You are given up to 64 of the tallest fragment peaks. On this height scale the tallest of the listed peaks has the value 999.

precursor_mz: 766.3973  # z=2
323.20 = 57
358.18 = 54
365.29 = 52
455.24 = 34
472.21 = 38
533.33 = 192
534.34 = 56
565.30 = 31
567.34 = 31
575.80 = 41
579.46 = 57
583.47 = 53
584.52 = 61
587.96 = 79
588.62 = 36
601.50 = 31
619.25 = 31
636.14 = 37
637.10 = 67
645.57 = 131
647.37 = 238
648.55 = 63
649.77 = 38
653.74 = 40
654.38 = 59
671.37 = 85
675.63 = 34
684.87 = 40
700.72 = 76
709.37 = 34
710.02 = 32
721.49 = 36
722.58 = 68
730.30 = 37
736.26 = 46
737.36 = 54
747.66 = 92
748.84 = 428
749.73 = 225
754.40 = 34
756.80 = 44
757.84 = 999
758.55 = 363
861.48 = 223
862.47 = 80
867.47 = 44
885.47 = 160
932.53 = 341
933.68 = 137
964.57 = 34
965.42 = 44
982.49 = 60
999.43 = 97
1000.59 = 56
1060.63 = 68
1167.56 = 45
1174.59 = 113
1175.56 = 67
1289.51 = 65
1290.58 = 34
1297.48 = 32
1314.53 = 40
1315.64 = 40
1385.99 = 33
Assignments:
y_3	365.29
y_5	533.33
y_6	647.37
y_8	861.48
y_9	932.53
y_10	1060.63
y_11	1174.59
y_11++	587.96
y_12++	645.57
y_13++	709.37
b_3	358.18
b_4	472.21
b_6	671.37
b_8	885.47
b_9	999.43
b_11	1167.56
b_12	1314.53
b_4-NH3	455.24
b_6-NH3	654.38
b_7-H2O	754.40
b_8-H2O	867.47
b_9-NH3	982.49
p-H2O++	757.84
y_5 isotope	534.34
y_6 isotope	648.55
y_8 isotope	862.47
y_9 isotope	933.68
b_9 isotope	1000.59
y_11 isotope	1175.56
b_12 isotope	1315.64
Match: NQDNKATINPAFAK
Estimated probability: 99%
Modified residues: none
Calculated monoisotopic mass: 1530.7791 Da
Precursor mass error: +0.6 ppm
Matched intensity: 61%
Cleavages seen: 10 of 13
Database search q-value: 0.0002
Precursor neutral mass: 1530.780 Da

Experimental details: The study's record names Bathymodiolus thermophilus and Bathymodiolus azoricus. The sample: material: gill tissue. The peptides result from digestion with trypsin. Fragment tolerance: 0.5 m/z.